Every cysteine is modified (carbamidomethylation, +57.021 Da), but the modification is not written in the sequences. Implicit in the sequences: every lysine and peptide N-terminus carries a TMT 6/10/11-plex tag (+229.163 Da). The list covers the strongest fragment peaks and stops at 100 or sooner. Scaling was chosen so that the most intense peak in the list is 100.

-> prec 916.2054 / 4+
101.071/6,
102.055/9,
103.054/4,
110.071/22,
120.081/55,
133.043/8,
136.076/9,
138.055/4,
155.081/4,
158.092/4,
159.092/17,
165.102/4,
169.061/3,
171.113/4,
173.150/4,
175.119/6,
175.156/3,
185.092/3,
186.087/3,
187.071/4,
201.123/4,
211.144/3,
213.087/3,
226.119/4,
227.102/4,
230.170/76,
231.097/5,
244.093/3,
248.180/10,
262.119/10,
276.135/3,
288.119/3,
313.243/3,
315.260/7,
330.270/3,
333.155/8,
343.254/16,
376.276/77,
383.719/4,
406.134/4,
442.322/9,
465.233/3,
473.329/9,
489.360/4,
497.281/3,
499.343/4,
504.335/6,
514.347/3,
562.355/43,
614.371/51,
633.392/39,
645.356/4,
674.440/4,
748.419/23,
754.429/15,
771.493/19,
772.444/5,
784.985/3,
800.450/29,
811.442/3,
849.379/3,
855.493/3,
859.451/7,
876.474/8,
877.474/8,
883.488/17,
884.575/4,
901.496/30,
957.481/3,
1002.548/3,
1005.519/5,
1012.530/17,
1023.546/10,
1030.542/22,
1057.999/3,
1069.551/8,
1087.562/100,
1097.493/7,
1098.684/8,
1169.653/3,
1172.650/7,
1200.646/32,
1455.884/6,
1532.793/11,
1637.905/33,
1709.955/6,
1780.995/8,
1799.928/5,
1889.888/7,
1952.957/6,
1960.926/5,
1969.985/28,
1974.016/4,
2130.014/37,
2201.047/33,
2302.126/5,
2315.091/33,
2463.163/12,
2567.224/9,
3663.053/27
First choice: IVGDWTEGLFNACGCDKQEFQDAWK [secure]
Mods: only the fixed ones; Molecular formula: C155[13C]12H248N37[15N]3O48S2; Precursor error: -0.7 ppm; Intensity explained: 75%; From protein: NADPH oxidase 2 (CYBB, P04839); Organism: Homo sapiens; Order not fixed by the main ion series: G14-D16, K17-E19
What each peak is:
101.071: imm Q
102.055: imm E
120.081: imm F
133.043: imm C(cam)
158.092: int. NA-CO
159.092: imm W
169.061: int. EG-H2O
171.113: int. GL
186.087: int. NA
187.071: int. EG
213.087: int. TE-H2O
230.170: whole tag
231.097: int. TE
244.093: int. QD
262.119: int. FN
276.135: int. FQ
288.119: int. TEG
315.260: a1
333.155: int. FNA
343.254: b1
376.276: y1
442.322: b2
499.343: b3
562.355: y2
614.371: b4
633.392: y3
748.419: y4
800.450: b5
859.451: y5-NH3
876.474: y5
877.474: y5 iso1
883.488: b6-H2O
901.496: b6
1002.548: a7
1012.530: b7-H2O
1023.546: y6
1030.542: b7
1069.551: b8-H2O
1087.562: b8
1172.650: a9
1200.646: b9
1532.793: b12
1637.905: y9
1952.957: y12-NH3
1969.985: y12
2130.014: y13
2201.047: y14
2315.091: y15

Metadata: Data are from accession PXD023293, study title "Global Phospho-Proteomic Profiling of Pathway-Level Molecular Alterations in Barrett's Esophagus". Source species: Homo sapiens. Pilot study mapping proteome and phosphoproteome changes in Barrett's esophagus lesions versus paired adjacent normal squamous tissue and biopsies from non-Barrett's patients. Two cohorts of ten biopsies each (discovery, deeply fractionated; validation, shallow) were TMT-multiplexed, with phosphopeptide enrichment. Recorded for this sample: material: esophageal biopsy; multiplexed: Barrett's esophagus, paired adjacent normal and non-Barrett's control biopsies. Peptides were generated by digestion with trypsin. Run on Q Exactive HF-X. Peaks come from MaxQuant's processed lists, in which most multiply charged fragments are given as 1+.